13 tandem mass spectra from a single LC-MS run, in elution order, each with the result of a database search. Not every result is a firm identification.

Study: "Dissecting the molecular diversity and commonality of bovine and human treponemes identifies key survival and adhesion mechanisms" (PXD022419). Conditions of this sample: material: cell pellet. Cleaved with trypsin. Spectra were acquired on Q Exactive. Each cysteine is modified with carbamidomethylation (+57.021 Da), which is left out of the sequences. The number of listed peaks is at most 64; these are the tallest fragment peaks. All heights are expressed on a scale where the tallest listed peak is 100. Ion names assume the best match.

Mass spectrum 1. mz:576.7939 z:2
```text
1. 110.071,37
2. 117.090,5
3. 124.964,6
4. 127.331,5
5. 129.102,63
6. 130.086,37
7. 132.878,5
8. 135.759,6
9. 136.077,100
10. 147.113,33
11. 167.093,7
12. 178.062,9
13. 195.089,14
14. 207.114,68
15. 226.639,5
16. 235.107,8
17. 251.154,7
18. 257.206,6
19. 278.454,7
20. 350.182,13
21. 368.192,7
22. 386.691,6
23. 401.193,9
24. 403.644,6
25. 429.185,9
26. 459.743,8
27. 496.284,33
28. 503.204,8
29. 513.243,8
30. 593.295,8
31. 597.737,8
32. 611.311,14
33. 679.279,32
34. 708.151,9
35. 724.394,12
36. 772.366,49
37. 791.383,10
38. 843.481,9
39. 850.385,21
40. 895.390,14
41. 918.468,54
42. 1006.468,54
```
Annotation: 147.11 = y1; 611.31 = y6; 724.39 = y7; 918.47 = y9; 459.74 = y9++; 235.11 = b2; 429.19 = b4; 679.28 = b6; 1006.47 = b10; 129.10 = y1-H2O; 130.09 = y1-NH3; 593.30 = y6-H2O; 207.11 = a2; 401.19 = a4; 167.09 = internal GH-CO; 195.09 = internal GH; 110.07 = Imm-H; 136.08 = Imm-Y
Peptide: AYGHIDAGAKK, carrying a sodium ion in place of a proton (+21.982 Da) at an undetermined site
P(correct): 0.90
Neutral mass: 1151.573 Da

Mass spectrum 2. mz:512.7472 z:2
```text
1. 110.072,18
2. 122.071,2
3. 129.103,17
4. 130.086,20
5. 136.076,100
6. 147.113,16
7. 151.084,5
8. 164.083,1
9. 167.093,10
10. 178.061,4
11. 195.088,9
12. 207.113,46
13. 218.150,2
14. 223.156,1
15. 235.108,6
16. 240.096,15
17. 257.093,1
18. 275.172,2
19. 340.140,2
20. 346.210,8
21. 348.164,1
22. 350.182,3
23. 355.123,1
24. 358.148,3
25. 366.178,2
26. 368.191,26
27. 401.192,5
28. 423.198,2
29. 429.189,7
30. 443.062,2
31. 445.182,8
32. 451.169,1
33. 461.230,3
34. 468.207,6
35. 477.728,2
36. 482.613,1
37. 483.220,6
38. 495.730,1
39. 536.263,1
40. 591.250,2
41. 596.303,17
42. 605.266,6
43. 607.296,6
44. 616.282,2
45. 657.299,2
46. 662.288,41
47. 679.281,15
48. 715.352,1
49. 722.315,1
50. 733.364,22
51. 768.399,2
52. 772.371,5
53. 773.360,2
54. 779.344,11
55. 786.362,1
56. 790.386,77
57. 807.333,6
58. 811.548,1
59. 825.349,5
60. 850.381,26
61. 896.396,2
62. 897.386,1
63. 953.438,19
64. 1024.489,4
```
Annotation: 147.11 = y1; 218.15 = y2; 275.17 = y3; 346.21 = y4; 483.22 = y5; 596.30 = y6; 733.36 = y7; 790.39 = y8; 953.44 = y9; 235.11 = b2; 429.19 = b4; 679.28 = b6; 340.14 = b6++; 807.33 = b8; 129.10 = y1-H2O; 130.09 = y1-NH3; 715.35 = y7-H2O; 772.37 = y8-H2O; 773.36 = y8-NH3; 207.11 = a2; 401.19 = a4; 779.34 = a8; 1024.49 = precursor; 167.09 = internal GH-CO; 195.09 = internal GH; 445.18 = internal GHID[Cation:Na]; 110.07 = Imm-H; 136.08 = Imm-Y
Peptide: AYGHIDAGAK, carrying a sodium ion in place of a proton (+21.982 Da) at an undetermined site
P(correct): 0.90
Neutral mass: 1023.480 Da

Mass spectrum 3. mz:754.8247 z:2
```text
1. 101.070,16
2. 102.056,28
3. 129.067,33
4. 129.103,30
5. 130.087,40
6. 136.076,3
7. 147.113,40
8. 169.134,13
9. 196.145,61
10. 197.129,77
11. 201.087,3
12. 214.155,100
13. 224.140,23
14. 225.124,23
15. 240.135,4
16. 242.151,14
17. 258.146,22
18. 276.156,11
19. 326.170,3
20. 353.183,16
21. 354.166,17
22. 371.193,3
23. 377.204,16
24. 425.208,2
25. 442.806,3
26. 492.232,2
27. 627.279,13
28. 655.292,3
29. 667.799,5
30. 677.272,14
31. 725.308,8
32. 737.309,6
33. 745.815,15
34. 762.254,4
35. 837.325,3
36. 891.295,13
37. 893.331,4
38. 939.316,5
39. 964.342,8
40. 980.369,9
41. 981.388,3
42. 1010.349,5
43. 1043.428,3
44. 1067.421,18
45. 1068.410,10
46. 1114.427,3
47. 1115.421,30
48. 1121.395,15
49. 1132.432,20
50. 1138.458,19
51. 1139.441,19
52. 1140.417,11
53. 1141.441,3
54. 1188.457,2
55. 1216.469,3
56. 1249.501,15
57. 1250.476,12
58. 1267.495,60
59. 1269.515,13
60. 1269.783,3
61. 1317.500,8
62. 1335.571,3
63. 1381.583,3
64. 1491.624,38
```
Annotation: nothing assigned
Peptide: no confident match
Neutral mass: 1507.635 Da

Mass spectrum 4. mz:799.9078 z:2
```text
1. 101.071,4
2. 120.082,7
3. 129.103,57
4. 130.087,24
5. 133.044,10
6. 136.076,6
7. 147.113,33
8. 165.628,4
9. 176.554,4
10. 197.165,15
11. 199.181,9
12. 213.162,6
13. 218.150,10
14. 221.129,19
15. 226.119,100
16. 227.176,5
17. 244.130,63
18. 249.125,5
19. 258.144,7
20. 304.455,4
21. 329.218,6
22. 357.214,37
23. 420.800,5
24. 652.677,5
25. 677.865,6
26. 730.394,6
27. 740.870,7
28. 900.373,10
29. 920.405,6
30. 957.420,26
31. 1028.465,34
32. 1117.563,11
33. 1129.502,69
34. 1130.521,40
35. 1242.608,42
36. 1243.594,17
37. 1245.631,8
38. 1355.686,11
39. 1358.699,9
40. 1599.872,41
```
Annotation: 147.11 = y1; 218.15 = y2; 957.42 = y10; 1028.47 = y11; 1129.50 = y12; 1355.69 = y14; 244.13 = b3; 357.21 = b4; 129.10 = y1-H2O; 130.09 = y1-NH3; 226.12 = b3-H2O; 329.22 = a4; 199.18 = internal LI-CO; 213.16 = internal VL; 227.18 = internal LI
Peptide: GSVLITAGGENTATSAK, carrying a sodium ion in place of a proton (+21.982 Da) at an undetermined site
P(correct): 0.40
Neutral mass: 1597.801 Da

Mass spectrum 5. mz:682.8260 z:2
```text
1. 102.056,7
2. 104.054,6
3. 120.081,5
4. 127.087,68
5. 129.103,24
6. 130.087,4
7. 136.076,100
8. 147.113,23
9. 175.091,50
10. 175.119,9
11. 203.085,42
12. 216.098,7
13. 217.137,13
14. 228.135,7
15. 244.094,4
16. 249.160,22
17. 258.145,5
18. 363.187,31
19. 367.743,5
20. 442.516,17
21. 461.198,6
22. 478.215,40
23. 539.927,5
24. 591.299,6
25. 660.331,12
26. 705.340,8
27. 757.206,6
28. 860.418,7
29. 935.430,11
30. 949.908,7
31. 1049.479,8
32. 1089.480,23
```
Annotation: 147.11 = y1; 363.19 = y3; 478.22 = y4; 591.30 = y5; 705.34 = y6; 935.43 = y8; 1049.48 = y9; 203.09 = b2; 1089.48 = b10; 129.10 = y1-H2O; 130.09 = y1-NH3; 258.15 = y2-H2O; 175.09 = a2; 216.10 = internal NT; 228.14 = internal IN; 244.09 = internal EN; 102.06 = Imm-E; 104.05 = Imm-M
Peptide: AMINTENLN[Deamidated]SEK
P(correct): 0.99
Modified residues: deamidation on N9 | Molecular formula: C55H93N15O23S | Calculated monoisotopic mass: 1363.6289 Da | Explained intensity: 52% | Neutral mass: 1363.637 Da

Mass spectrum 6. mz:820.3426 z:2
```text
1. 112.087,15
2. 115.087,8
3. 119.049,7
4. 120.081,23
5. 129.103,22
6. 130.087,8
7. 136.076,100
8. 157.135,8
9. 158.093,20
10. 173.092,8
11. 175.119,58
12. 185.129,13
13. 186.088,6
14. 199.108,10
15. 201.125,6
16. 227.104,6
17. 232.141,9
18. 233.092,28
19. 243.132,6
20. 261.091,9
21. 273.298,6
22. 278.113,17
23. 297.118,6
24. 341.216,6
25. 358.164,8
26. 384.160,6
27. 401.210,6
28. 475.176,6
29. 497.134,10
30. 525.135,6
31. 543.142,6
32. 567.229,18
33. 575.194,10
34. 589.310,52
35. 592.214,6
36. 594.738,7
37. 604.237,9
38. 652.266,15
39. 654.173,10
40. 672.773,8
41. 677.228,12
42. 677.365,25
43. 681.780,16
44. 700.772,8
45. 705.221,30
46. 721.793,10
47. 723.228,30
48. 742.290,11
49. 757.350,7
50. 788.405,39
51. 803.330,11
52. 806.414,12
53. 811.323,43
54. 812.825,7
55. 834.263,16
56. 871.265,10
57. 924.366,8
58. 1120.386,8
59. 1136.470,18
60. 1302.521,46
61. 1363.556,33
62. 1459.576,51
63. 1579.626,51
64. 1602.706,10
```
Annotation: 175.12 = y1; 232.14 = y2; 806.41 = y7; 1136.47 = y9; 681.78 = y11++; 278.11 = b2; 834.26 = b6; 158.09 = y1-NH3; 589.31 = y5-NH3; 788.41 = y7-H2O; 672.77 = y11-H2O++; 1459.58 = y12-NH3; 261.09 = b2-NH3; 186.09 = internal AN; 199.11 = internal PE-CO; 227.10 = internal PE; 112.09 = Imm-R-NH3; 120.08 = Imm-F; 136.08 = Imm-Y
Peptide: YNPEYEEANFLGR, carrying a calcium ion in place of two protons (+37.947 Da) at an undetermined site
P(correct): 0.90
Neutral mass: 1638.671 Da

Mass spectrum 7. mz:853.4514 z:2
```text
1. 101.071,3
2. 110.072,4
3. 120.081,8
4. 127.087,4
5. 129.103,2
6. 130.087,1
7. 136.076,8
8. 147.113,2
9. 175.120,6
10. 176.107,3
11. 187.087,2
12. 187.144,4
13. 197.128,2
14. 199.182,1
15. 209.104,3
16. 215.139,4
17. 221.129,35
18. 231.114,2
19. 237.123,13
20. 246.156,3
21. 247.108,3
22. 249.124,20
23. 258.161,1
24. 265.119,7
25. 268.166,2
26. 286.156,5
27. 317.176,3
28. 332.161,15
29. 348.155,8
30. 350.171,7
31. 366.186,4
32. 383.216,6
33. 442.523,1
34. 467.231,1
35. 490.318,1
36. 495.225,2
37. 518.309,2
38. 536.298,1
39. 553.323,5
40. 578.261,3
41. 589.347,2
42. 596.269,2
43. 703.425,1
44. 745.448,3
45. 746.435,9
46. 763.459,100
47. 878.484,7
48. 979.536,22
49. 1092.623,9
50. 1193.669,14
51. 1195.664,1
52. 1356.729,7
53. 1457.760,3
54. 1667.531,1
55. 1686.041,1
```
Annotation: 175.12 = y1; 246.16 = y2; 383.22 = y3; 553.32 = y5; 763.46 = y7; 878.48 = y8; 979.54 = y9; 1092.62 = y10; 1193.67 = y11; 1356.73 = y12; 1457.76 = y13; 249.12 = b2; 350.17 = b3; 366.19 = y3-NH3; 536.30 = y5-NH3; 746.44 = y7-NH3; 231.11 = b2-H2O; 332.16 = b3-H2O; 495.23 = b4-H2O; 596.27 = b5-H2O; 221.13 = a2; 187.14 = internal TI-CO; 197.13 = internal TI-H2O; 209.10 = internal HA; 215.14 = internal TI; 237.12 = internal TY-CO; 247.11 = internal TY-H2O; 265.12 = internal TY; 268.17 = internal PIG; 518.31 = internal PIGIH; 589.35 = internal PIGIHA; 110.07 = Imm-H; 120.08 = Imm-F; 136.08 = Imm-Y
Peptide: TFTYTITDPIGIHAR
P(correct): 0.99
Modified residues: none | Molecular formula: C78H120N20O23 | Calculated monoisotopic mass: 1704.8835 Da | Explained intensity: 87% | Neutral mass: 1704.888 Da

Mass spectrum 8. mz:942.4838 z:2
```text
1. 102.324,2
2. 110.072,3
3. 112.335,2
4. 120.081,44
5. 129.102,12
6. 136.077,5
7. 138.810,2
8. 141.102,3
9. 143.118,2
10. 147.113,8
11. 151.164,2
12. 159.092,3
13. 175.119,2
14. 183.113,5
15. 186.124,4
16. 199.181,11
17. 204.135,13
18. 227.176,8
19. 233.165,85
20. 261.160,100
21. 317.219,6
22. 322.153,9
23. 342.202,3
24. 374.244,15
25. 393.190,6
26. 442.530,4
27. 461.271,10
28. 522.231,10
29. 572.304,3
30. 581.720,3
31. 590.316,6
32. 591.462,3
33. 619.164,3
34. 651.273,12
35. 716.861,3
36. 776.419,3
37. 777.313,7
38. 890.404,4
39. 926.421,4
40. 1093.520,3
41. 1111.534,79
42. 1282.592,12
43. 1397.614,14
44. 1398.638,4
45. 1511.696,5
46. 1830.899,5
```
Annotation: 147.11 = y1; 204.14 = y2; 317.22 = y3; 461.27 = y5; 590.32 = y6; 1111.53 = y11; 1282.59 = y13; 1397.61 = y14; 261.16 = b2; 374.24 = b3; 129.10 = y1-H2O; 186.12 = y2-H2O; 572.30 = y6-H2O; 926.42 = y9-NH3; 1093.52 = y11-H2O; 233.17 = a2; 199.18 = internal II-CO; 227.18 = internal II; 322.15 = internal PAH[Oxidation]; 342.20 = internal IID; 393.19 = internal PAH[Oxidation]A; 522.23 = internal PAH[Oxidation]AE; 651.27 = internal PAH[Oxidation]AEE; 110.07 = Imm-H; 120.08 = Imm-F
Peptide: FIIIDGNPAH[Oxidation]AEEGSLGK
P(correct): 0.75
Neutral mass: 1882.953 Da

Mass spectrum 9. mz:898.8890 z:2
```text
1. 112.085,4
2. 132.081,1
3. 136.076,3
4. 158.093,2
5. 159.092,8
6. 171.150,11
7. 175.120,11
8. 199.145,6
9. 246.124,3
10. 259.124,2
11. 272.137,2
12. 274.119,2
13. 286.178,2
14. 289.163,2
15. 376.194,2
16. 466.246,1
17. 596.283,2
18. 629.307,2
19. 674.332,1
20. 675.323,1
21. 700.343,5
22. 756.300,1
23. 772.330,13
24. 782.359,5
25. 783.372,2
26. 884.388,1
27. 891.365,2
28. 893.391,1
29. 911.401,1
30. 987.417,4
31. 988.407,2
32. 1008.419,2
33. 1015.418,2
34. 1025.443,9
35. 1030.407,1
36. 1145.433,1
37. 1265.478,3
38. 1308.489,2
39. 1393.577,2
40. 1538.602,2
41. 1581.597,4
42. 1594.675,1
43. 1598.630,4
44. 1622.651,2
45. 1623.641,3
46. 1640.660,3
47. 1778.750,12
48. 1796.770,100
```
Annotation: 175.12 = y1; 289.16 = y2; 376.19 = y3; 596.28 = y5; 782.36 = y6; 911.40 = y7; 1025.44 = y8; 756.30 = y11++; 1598.63 = y12; 199.15 = b2; 286.18 = b3; 772.33 = b6; 1015.42 = b8; 1622.65 = b13; 158.09 = y1-NH3; 272.14 = y2-NH3; 893.39 = y7-H2O; 1008.42 = y8-NH3; 1145.43 = y9-NH3; 1308.49 = y10-NH3; 1581.60 = y12-NH3; 171.15 = a2; 987.42 = a8; 1796.77 = precursor; 136.08 = Imm-Y; 159.09 = Imm-W; 1623.64 = b13 13C
Peptide: VVSWYDNEWGYSNR plus a sodium ion in place of a proton (+21.982 Da), site not determined
P(correct): 0.90
Neutral mass: 1795.763 Da

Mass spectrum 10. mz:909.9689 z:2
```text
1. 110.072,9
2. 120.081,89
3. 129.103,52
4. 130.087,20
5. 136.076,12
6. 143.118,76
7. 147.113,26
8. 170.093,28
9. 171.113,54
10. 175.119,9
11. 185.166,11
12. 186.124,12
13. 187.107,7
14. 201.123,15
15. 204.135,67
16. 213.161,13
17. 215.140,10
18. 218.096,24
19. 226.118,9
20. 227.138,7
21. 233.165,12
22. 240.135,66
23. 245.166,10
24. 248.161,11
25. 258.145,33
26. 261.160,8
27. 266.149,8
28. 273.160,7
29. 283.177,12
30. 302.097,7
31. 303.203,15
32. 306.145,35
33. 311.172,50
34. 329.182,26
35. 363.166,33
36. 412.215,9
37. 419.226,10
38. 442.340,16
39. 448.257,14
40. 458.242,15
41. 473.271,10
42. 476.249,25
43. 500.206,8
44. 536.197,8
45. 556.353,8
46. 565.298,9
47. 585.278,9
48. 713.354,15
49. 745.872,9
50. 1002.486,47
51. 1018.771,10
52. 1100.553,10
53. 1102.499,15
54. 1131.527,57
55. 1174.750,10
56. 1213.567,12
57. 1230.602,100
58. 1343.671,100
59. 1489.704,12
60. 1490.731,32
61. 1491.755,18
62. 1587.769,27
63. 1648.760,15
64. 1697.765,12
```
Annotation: nothing assigned
Peptide: unknown
Neutral mass: 1817.923 Da

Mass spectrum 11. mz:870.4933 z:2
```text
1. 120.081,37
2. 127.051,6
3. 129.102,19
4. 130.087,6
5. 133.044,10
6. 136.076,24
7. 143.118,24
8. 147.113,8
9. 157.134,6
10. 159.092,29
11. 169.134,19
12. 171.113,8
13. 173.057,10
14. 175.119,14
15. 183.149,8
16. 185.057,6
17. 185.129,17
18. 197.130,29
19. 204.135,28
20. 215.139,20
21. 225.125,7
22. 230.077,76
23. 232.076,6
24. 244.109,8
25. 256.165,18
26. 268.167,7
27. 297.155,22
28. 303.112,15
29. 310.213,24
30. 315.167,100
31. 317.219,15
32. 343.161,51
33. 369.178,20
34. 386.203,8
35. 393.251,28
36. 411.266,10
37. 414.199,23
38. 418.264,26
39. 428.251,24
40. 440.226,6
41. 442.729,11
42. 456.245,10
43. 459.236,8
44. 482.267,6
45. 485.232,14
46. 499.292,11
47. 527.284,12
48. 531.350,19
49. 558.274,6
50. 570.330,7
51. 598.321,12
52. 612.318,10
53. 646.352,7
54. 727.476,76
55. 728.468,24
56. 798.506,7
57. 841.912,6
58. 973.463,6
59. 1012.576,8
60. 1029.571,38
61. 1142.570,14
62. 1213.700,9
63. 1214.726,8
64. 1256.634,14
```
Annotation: 147.11 = y1; 204.14 = y2; 317.22 = y3; 418.26 = y4; 531.35 = y5; 727.48 = y7; 798.51 = y8; 1029.57 = y10; 1213.70 = y12; 173.06 = b2; 230.08 = b3; 343.16 = b4; 456.25 = b5; 527.28 = b6; 598.32 = b7; 129.10 = y1-H2O; 130.09 = y1-NH3; 315.17 = a4; 428.25 = a5; 499.29 = a6; 256.17 = internal IAA; 268.17 = internal APV; 303.11 = internal CAA; 310.21 = internal PVL; 133.04 = Imm-C(cam)
Peptide: N[Deamidated]GGIIAAICAAPVLTLGK
P(correct): 0.98
Modified residues: deamidation on N1 | Molecular formula: C77H134N20O23S | Calculated monoisotopic mass: 1738.9651 Da | Explained intensity: 54% | Neutral mass: 1738.972 Da

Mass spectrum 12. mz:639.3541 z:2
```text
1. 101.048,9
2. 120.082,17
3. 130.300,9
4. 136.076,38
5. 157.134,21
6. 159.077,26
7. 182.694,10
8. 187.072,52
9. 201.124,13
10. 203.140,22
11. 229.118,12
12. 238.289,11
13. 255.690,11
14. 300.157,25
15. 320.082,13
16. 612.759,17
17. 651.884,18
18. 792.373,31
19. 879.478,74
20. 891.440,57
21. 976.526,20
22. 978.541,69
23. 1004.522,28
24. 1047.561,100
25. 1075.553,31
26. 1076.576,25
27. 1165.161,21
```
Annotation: 203.14 = y2; 879.48 = y8; 978.54 = y9; 187.07 = b2; 300.16 = b3; 792.37 = b7; 891.44 = b8; 1004.52 = b9; 1075.55 = b10; 159.08 = a2; 976.53 = a9; 1047.56 = a10; 201.12 = internal EV-CO; 229.12 = internal EV
Peptide: DALVEIEVIALA plus a sodium ion in place of a proton (+21.982 Da), site not determined
P(correct): 0.90
Neutral mass: 1276.694 Da

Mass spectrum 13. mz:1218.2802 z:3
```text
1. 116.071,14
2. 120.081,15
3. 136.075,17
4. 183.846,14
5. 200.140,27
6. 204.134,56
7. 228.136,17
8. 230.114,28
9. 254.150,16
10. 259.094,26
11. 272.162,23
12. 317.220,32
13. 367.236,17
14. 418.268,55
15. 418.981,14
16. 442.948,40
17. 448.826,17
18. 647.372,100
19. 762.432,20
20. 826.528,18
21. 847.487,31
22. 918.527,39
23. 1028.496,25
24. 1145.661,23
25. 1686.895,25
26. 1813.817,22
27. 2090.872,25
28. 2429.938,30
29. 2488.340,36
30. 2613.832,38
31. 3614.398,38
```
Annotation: 204.13 = y2; 317.22 = y3; 418.27 = y4; 647.37 = y6; 847.49 = y8; 918.53 = y9; 1145.66 = y11; 228.14 = b2; 1028.50 = b10; 200.14 = a2; 230.11 = internal TQ; 254.15 = internal IAS-H2O; 259.09 = internal EE; 272.16 = internal IAS
Peptide: NLNGSIETQAASVAQSSSSVEEM[Oxidation]VANIASITQTLGK isolated at M+1
P(correct): 0.90
Modified residues: oxidation on M23 | Molecular formula: C150H255N43O60S | Calculated monoisotopic mass: 3650.7945 Da | Explained intensity: 55% | Neutral mass: 3651.819 Da (M+1 peak)